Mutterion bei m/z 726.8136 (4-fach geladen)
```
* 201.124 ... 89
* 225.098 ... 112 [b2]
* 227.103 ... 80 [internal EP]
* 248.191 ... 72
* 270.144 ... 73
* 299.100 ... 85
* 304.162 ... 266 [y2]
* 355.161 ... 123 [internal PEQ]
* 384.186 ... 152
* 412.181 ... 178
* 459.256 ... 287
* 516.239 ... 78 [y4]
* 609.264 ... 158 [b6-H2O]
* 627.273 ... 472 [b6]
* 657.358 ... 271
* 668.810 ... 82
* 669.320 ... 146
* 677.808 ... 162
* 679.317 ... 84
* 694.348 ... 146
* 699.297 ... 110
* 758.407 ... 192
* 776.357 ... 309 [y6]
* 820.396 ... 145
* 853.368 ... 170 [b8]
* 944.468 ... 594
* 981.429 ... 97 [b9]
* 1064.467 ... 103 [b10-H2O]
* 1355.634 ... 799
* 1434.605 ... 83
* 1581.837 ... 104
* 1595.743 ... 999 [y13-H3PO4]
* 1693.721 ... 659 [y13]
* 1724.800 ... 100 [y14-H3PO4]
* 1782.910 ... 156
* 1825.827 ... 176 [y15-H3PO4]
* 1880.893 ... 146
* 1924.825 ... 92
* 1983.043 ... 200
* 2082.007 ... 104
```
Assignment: SHATTEPEQTEPEQREPT[+79.9663]PYPDER
Reliability: fairly high
Also possible: SHATTEPEQT[+79.9663]EPEQREPTPYPDER - very low
Positional isomers that this scan does not fully resolve.
PTMs: phosphorylation on T18
Elemental formula: C118H179N34O50P
Bond coverage: 8 of 23
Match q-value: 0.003
Precursor neutral mass: 2903.225 Da

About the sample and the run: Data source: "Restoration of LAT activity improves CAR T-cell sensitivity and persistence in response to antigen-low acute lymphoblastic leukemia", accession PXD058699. Material from Homo sapiens was analysed. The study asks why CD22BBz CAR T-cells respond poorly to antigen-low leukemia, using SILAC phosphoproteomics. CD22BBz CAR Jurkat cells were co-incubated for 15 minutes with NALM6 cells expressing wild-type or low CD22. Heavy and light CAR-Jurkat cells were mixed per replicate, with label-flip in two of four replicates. Proteolytic enzyme: trypsin. Measurements were performed with Q Exactive HF-X as the instrument. Where isotope peaks gave a fragment's charge, it was converted to its singly charged m/z.